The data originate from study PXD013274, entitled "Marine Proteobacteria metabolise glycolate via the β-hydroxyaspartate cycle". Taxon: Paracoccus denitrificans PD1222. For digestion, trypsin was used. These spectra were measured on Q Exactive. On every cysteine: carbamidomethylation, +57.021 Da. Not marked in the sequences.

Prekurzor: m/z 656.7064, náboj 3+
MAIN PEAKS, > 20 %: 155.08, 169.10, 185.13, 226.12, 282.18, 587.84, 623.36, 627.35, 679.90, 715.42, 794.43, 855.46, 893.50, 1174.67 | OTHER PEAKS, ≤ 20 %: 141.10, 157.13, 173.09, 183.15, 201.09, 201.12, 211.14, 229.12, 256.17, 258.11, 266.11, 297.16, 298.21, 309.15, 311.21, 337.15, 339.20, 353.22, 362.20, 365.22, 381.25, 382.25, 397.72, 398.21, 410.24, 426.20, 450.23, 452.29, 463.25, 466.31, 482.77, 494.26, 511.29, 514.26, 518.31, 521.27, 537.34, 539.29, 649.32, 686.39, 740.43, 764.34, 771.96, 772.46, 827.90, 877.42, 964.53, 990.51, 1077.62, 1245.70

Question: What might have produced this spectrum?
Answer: AEGPALALAPLAVHPAVQSR, firm

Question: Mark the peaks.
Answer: {"141.10": "internal PA-CO", "155.08": "internal GP", "157.13": "internal AL-CO", "169.10": "internal PA", "173.09": "a2", "183.15": "internal PL-CO", "185.13": "internal AL", "201.09": "b2", "211.14": "internal PL", "226.12": "internal GPA", "256.17": "internal ALA", "258.11": "b3", "282.18": "internal PAL", "298.21": "internal LAL", "337.15": "b4-H2O", "339.20": "internal GPAL", "353.22": "internal PALA", "381.25": "internal PLAV", "397.72": "y7++", "426.20": "b5", "466.31": "internal PALAL", "482.77": "y9++", "511.29": "a6", "518.31": "internal PLAVH", "521.27": "b6-H2O", "537.34": "internal PALALA", "539.29": "b6", "587.84": "y11++", "623.36": "y12++", "679.90": "y13++", "715.42": "y14++", "771.96": "y15++", "772.46": "y15++ 13C", "893.50": "y8", "964.53": "y9", "1077.62": "y10", "1245.70": "y12"}

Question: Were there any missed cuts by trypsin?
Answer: No missed sites.

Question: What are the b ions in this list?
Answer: b2, b3, b5 and b6.